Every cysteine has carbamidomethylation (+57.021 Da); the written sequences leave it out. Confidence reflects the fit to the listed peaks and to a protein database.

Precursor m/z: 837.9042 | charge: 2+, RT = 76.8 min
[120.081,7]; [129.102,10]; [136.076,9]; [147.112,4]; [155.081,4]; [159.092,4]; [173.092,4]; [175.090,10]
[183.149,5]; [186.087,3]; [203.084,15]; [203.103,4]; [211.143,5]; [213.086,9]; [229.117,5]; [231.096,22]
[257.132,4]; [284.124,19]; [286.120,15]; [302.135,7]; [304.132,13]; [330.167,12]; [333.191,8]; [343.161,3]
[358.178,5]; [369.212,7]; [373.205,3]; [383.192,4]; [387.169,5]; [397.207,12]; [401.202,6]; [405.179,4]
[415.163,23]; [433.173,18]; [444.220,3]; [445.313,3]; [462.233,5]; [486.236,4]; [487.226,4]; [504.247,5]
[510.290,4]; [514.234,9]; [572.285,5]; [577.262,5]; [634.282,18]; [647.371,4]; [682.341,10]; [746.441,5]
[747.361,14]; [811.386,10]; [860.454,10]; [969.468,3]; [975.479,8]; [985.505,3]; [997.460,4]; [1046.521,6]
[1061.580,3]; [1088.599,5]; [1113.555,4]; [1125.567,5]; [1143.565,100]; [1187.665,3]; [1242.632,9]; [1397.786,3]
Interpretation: MATEVPADILGDEWK, very strong, 99%
Modifications: none | Chemical formula: C74H115N17O25S | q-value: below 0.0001 | Protein's organism: Dreissena polymorpha | Observed mass: 1673.794 Da
Fragment ions:
129.102,y1-H2O
147.112,y1
155.081,internal-AT-H2O
159.092,Imm-W
173.092,internal-AT
175.090,a2
203.084,b2
203.103,internal-TE-CO
213.086,internal-TE-H2O
229.117,internal-EV
231.096,internal-TE
284.124,internal-PAD
286.120,b3-H2O
302.135,internal-ATE
304.132,b3
330.167,internal-TEV
333.191,y2
383.192,internal-VPAD
397.207,internal-EVPA
401.202,internal-ATEV
405.179,a4
415.163,b4-H2O
433.173,b4
444.220,y3-H2O
462.233,y3
510.290,internal-PADIL
514.234,b5-H2O
572.285,y10^2
577.262,y4
634.282,y5
747.361,y6
860.454,y7
975.479,y8
1046.521,y9
1125.567,y10-H2O
1143.565,y10
1242.632,y11

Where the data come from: The sample under study is from Dreissena polymorpha. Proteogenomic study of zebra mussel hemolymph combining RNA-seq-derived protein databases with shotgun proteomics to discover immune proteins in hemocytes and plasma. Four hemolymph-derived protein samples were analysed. The protein sample was treated with trypsin for digestion. Run on Q Exactive.